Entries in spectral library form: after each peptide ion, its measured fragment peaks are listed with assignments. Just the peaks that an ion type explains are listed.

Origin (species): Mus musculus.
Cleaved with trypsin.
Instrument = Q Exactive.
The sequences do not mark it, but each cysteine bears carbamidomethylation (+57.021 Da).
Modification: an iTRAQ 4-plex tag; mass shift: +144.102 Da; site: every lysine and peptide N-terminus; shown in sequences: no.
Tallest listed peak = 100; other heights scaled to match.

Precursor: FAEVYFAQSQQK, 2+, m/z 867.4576
101.0700: 3 "immonium Q", 120.0810: 6 "immonium F", 136.0760: 6 "immonium Y", 145.1080: 29 "intact tag", 183.0760: 1 "internal AE-18",
191.1180: 2 "internal FA-28", 198.0870: 2 "internal QS-18", 200.1040: 4 "internal AQ", 201.0870: 4 "internal AE", 216.0980: 5 "internal QS",
219.1130: 4 "internal FA", 257.1240: 1 "internal QQ", 263.1380: 3 "internal VY", 264.1830: 10 "a1", 283.1440: 5 "internal YF-28",
291.2140: 33 "y1", 292.1780: 22 "b1", 300.1560: 5 "internal AEV", 311.1390: 6 "internal YF", 326.1460: 2 "internal QSQ-18",
335.2200: 2 "a2", 344.1560: 3 "internal QSQ", 347.1710: 4 "internal FAQ", 363.2150: 14 "b2", 382.1760: 3 "internal YFA",
401.2640: 9 "y2-18", 402.2460: 17 "y2-17", 410.2080: 3 "internal VYF", 419.2730: 15 "y2", 464.2630: 21 "a3",
481.2460: 2 "internal VYFA", 492.2570: 100 "b3", 529.3210: 5 "y3-18", 530.3050: 18 "y3-17", 547.3340: 11 "y3",
563.3310: 11 "a4", 573.3130: 2 "b4-18", 591.3260: 40 "b4", 616.3530: 2 "y4-18", 617.3390: 3 "y4-17",
634.3640: 28 "y4", 726.3950: 5 "a5", 736.3780: 1 "b5-18", 744.4110: 5 "y5-18", 745.3980: 13 "y5-17",
754.3900: 16 "b5", 762.4250: 9 "y5", 816.4320: 3 "y6-17", 833.4610: 16 "y6", 873.4640: 2 "a6",
901.4610: 5 "b6", 962.5200: 2 "y7-18", 963.5040: 4 "y7-17", 972.4940: 3 "b7", 980.5280: 15 "y7",
1126.5630: 4 "y8-17", 1143.5880: 13 "y8", 1242.6600: 3 "y9", 1442.7450: 2 "y11"
Assignment confidence: 99%

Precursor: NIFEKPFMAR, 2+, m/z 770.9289
112.0870: 6 "immonium R-17", 120.0810: 20 "immonium F", 145.1080: 74 "intact tag", 158.0930: 12 "y1-17", 175.1190: 82 "y1",
217.1330: 5 "internal PF-28", 229.1300: 5 "y2-17", 231.1570: 17 "a1", 245.1280: 13 "internal PF", 246.1560: 16 "y2",
259.1520: 100 "b1", 344.2420: 17 "a2", 370.2570: 5 "internal KP", 372.2360: 36 "b2", 376.1700: 12 "internal PFM",
377.1960: 6 "y3", 402.2460: 27 "internal EK", 447.2590: 8 "y6^2", 460.7770: 8 "b5^2", 491.3090: 10 "a3",
519.3050: 15 "b3", 524.2650: 5 "y4", 549.3170: 15 "internal FEK", 582.8380: 7 "b7^2", 585.3180: 6 "y8^2",
604.2880: 13 "y5-17", 621.3180: 64 "y5", 648.3490: 20 "b4", 662.4010: 8 "internal IFEK", 876.4910: 10 "y6-17",
893.5150: 48 "y6", 920.5480: 13 "b5", 1004.5460: 7 "y7-18", 1022.5610: 30 "y7", 1151.6060: 5 "y8-18",
1152.6050: 10 "y8-17", 1169.6260: 49 "y8", 1282.7090: 21 "y9"
Assignment confidence: 99%

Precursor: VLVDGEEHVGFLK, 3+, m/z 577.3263
102.0550: 8 "immonium E", 110.0710: 82 "immonium H", 120.0810: 28 "immonium F", 145.1080: 32 "intact tag", 216.1820: 6 "a1",
244.1770: 15 "b1", 291.2150: 100 "y1", 357.2620: 14 "b2", 404.2990: 34 "y2", 456.3300: 13 "b3",
512.2640: 6 "b8^2", 551.3690: 10 "y3", 571.3580: 18 "b4", 608.3900: 50 "y4", 628.3820: 5 "b5",
707.4580: 16 "y5", 757.4220: 12 "b6", 886.4650: 14 "b7"
Assignment confidence: 99%

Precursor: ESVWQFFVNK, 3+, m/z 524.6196
101.0710: 5 "immonium Q", 120.0810: 100 "immonium F", 145.1080: 7 "intact tag", 159.0920: 27 "immonium W", 219.1490: 11 "internal FV-28",
246.1570: 2 "a1", 247.1440: 2 "internal FV", 267.1490: 8 "internal FF-28", 274.1510: 7 "b1", 291.2150: 38 "y1",
295.1440: 4 "internal FF", 315.1450: 4 "internal WQ", 343.1740: 3 "b2-18", 361.1840: 17 "b2", 388.2310: 19 "y2-17",
405.2580: 70 "y2", 432.2570: 16 "a3", 442.2420: 10 "b3-18", 460.2520: 70 "b3", 487.3000: 4 "y3-17",
504.3260: 57 "y3", 618.3370: 12 "a4", 634.3680: 2 "y4-17", 646.3320: 26 "b4", 651.3950: 31 "y4",
746.3960: 7 "a5", 774.3910: 54 "b5", 798.4640: 14 "y5", 893.4630: 4 "a6", 904.4300: 3 "b6-17",
921.4590: 13 "b6"
Assignment confidence: 99%